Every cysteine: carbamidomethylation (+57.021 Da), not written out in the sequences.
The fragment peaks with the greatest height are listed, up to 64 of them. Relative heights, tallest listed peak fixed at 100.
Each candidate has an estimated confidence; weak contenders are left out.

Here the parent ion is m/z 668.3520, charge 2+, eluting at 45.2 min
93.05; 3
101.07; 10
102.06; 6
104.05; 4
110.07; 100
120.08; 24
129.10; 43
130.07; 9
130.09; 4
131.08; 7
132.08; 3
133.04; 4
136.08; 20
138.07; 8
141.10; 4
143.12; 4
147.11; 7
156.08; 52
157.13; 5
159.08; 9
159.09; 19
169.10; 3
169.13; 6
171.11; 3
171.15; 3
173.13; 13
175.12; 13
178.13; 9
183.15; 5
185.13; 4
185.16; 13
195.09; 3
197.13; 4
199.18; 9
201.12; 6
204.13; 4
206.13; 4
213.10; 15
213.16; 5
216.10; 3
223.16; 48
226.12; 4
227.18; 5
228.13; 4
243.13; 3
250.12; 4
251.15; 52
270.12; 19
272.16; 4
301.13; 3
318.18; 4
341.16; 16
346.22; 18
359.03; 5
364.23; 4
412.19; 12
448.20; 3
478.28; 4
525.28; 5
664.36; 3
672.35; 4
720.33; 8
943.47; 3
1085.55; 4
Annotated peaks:
y1 +H: 156.08
y2 +G: 213.10
y3 +G: 270.12
y4 +A: 341.16
y5 +A: 412.19
y6 +L: 525.28
y7 +F: 672.35
y10 +LNW: 1085.55
b2 +HL: 251.15
b3 +L: 364.23
b4 +N: 478.28
b5 +W: 664.36
y1-H2O: 138.07
y2-H2O: 195.09
b3-H2O: 346.22
a2: 223.16
int LA-CO: 157.13
int LA: 185.13
int LL-CO: 199.18
int LL: 227.18
int LN: 228.13
int NW: 301.13
int NWF: 448.20
imm H: 110.07
imm F: 120.08
imm W: 159.09
Top candidate: HLLNWFLAAGGH
How sure: 99%
Other candidates: nothing close
Modified residues: none | Error: +0.8 ppm | Bonds covered: 10 of 11 | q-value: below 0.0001 | Protein match: Exported protein (VSAL_I1830, B6ENM2) | Location: 372-383 | Protein's organism: Aliivibrio salmonicida | Measured neutral mass: 1334.689 Da | Stretches of unproven order: H1-L2

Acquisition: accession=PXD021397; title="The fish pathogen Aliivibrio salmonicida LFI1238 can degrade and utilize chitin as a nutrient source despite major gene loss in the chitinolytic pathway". In terms of species, the sample is from Aliivibrio salmonicida LFI1238. Experimental condition: strain: LFI1238; medium: minimal medium with 1% beta-chitin as sole carbon source; time: mid-exponential phase. Digestion enzyme: trypsin. Acquired on Q Exactive with HCD.